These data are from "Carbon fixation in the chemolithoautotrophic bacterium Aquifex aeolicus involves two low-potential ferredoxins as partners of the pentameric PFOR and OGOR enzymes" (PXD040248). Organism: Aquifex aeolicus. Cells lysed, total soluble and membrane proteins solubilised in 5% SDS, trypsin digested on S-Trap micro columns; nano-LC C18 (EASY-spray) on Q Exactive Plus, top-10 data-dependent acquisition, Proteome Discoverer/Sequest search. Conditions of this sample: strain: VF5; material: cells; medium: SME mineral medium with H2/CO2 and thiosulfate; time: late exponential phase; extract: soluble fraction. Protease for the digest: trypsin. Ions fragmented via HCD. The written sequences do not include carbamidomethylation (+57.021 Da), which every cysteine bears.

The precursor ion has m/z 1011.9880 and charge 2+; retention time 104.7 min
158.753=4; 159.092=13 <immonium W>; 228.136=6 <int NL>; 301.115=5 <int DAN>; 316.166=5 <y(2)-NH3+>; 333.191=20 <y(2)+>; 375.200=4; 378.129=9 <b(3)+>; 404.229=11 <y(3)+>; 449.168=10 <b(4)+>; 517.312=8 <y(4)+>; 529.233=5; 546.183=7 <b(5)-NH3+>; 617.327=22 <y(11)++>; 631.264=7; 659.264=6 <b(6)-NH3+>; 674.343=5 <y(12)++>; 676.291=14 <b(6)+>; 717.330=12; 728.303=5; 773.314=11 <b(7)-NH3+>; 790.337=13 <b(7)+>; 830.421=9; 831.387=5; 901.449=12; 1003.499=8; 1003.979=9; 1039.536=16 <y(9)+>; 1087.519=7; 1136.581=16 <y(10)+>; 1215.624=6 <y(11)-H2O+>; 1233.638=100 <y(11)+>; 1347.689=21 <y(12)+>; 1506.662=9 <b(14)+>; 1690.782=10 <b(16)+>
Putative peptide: FDDANLNPPHQAADIAWK
Reliability: 99%
PTMs: none; Calculated monoisotopic mass: 2021.9595 Da; Precursor mass error: +0.9 ppm; Intensity explained: 80%; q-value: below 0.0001; Source protein: Flavocytochrome C sulfide dehydrogenase (dhsU, O66598); Species: Aquifex aeolicus; Neutral mass: 2021.961 Da